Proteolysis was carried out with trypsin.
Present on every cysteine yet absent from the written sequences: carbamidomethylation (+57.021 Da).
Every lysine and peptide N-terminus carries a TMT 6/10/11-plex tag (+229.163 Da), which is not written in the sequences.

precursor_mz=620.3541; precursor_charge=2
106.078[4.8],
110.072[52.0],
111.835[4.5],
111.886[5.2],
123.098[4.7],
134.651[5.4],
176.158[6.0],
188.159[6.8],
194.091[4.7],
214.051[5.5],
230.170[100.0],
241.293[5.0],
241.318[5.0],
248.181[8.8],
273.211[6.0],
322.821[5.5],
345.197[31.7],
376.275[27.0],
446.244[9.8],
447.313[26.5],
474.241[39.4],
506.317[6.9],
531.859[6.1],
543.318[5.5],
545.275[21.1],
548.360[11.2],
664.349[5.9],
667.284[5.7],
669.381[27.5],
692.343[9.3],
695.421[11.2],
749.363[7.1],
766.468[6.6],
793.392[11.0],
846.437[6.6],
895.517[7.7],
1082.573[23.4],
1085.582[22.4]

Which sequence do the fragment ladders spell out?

Precursor (2+) at m/z 620.3541: neutral mass 1238.694 Da.

In the y series, reading runs from the C-terminus and begins at water plus a proton (19.018):
y1 376.275: +357.257 = K(+229.16)
y2 447.313: +71.038 = A
y3 548.360: +101.047 = T
y4 695.421: +147.061 = F
y5 766.468: +71.047 = A
Subtract the last y ion from the whole peptide (MH+): 473.23 = possibly D + E, or M(+15.99) + P, after taking off the terminal +229.16 (order not shown)

b ions in order from the N-terminus, measured from a proton (1.007):
b1 345.197: +344.190 = D with the terminal +229.16
b2 474.241: +129.044 = E
b3 545.275: +71.034 = A
b4 692.343: +147.068 = F
b5 793.392: +101.049 = T
From the last b ion to the whole peptide (MH+, less water): 428.30 = possibly A + K(+229.16) (order not shown)

Result: DEAFTAK, 1238.691 Da (calculated).

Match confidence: 0.99
Assignments:
- 230.170: intact tag
- 474.241: b2
- 345.197: b1
- 376.275: y1
- 447.313: y2
- 545.275: b3
- 548.360: y3
- 695.421: y4
- 793.392: b5
- 446.244: a2
- 692.343: b4
- 766.468: y5
- 664.349: a4